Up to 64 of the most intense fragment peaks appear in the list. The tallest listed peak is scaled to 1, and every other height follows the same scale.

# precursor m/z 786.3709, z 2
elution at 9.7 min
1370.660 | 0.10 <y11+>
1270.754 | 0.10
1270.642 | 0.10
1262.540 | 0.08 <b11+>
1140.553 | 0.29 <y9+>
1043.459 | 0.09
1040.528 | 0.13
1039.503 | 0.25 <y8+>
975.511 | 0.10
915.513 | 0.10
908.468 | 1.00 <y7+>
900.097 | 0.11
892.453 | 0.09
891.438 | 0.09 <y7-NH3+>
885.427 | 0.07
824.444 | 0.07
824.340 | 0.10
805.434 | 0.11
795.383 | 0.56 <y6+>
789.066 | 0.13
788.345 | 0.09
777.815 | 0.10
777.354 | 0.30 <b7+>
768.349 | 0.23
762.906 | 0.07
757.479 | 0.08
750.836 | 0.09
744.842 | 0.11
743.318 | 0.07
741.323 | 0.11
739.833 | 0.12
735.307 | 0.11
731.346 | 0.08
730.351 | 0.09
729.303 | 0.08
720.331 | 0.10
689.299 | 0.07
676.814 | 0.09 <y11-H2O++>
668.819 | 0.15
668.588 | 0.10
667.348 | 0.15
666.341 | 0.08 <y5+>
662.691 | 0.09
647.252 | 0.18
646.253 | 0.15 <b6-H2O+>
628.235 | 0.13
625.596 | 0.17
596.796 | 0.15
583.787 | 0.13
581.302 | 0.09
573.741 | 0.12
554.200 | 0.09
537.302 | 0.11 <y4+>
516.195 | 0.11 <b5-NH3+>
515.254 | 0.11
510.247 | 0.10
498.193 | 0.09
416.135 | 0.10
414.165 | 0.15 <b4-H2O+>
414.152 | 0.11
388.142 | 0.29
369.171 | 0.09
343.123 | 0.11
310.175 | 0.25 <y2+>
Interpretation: SNTETMLEEQVYK (prob. 99%)
Modifications: none
Chemical formula: C66H106N16O26S
Calculated mass: 1570.7185 Da
Precursor mass error: +5.6 ppm
Cleavages seen: 8 of 12
Protein: Cilia- and flagella-associated protein 91 (Cfap91, Q8BRC6)
Protein positions: 731-743
Protein's organism: Mus musculus
Measured neutral mass: 1570.727 Da
Order taken from the database: S1-N2, T3-E4, Q10-V11, Y12-K13

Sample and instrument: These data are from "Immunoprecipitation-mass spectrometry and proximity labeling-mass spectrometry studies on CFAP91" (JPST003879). The biological source of the sample is Mus musculus. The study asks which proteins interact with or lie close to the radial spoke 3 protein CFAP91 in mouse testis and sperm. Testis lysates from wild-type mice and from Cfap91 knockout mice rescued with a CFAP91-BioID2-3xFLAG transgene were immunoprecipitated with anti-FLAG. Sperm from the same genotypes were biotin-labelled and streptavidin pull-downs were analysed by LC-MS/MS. Conditions of this sample: method: nanoLC-MS/MS, timsTOF Pro. The protease here was trypsin.